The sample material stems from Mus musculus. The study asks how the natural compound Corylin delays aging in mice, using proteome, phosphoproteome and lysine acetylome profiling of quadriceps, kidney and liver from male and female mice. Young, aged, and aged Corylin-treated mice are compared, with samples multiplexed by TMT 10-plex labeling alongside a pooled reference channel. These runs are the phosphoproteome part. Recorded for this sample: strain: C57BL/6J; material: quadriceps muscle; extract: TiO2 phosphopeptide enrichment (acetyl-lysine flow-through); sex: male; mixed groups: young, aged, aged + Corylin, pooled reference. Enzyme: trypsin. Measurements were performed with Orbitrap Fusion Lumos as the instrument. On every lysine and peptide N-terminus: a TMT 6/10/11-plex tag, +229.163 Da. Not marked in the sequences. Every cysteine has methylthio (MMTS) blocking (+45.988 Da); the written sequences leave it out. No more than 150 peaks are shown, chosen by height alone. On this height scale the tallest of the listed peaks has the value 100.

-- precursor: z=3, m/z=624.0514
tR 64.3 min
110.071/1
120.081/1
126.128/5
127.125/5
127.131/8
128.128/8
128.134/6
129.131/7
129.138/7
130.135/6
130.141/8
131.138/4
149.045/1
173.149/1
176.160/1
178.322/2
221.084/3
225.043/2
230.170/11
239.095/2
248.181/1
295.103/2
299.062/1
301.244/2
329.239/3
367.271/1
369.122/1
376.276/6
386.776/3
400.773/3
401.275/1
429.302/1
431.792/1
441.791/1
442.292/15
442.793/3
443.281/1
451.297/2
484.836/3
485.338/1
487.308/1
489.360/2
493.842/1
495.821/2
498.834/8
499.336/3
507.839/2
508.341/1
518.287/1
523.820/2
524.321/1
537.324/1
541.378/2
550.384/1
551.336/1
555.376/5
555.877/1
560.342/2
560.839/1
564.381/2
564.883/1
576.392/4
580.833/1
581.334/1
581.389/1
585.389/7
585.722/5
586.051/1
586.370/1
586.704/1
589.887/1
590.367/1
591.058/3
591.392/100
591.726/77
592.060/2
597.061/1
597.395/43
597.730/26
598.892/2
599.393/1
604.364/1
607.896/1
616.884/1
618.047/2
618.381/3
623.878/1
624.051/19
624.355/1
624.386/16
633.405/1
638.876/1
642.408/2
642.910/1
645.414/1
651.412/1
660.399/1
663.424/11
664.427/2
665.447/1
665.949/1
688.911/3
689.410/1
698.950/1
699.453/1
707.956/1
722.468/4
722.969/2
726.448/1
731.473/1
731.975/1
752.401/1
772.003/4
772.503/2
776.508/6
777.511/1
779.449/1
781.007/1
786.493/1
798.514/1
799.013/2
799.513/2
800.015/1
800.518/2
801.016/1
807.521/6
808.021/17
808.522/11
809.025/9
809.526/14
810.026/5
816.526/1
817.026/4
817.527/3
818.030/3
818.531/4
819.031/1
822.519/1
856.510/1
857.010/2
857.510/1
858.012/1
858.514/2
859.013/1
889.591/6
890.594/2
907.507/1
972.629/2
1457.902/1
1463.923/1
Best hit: VNKT(ph)LLSSLK - very high
Modifications: phosphorylation on T4 | Chemical formula: C73[13C]12H152N16[15N]3O24P | Precursor mass error: +0.8 ppm | Intensity explained: 60% | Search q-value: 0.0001 | Protein: Titin (Ttn, A2ASS6)
Assignments:
126.128,reporter ion
127.125,reporter ion
127.131,reporter ion
128.128,reporter ion
128.134,reporter ion
129.131,reporter ion
129.138,reporter ion
130.135,reporter ion
130.141,reporter ion
131.138,reporter ion
230.170,tag ion
295.103,int T(ph)L
301.244,a1
329.239,b1
376.276,y1
400.773,b3^2
401.275,b3^2 iso1
442.292,b4-H3PO4^2
442.793,b4-H3PO4^2 iso1
443.281,b2
489.360,y2
498.834,b5-H3PO4^2
499.336,b5-H3PO4^2 iso1
555.376,b6-H3PO4^2
555.877,b6-H3PO4^2 iso1
576.392,y3
591.392,precursor-H3PO4^3
591.726,precursor-H3PO4^3 iso1
592.060,precursor-H3PO4^3 iso2
598.892,b7-H3PO4^2
599.393,b7-H3PO4^2 iso1
604.364,b6^2
618.047,precursor-H2O^3
618.381,precursor-NH3^3
624.051,precursor^3
624.386,precursor^3 iso1
638.876,b7-H2O^2
642.408,b8-H3PO4^2
642.910,b8-H3PO4^2 iso1
645.414,y4-H2O
663.424,y4
664.427,y4 iso1
665.447,y8-H3PO4^2
665.949,y8-H3PO4^2 iso1
698.950,b9-H3PO4^2
699.453,b9-H3PO4^2 iso1
722.468,y9-H3PO4^2
722.969,y9-H3PO4^2 iso1
776.508,y5
777.511,y5 iso1
889.591,y6
890.594,y6 iso1
972.629,y7-H3PO4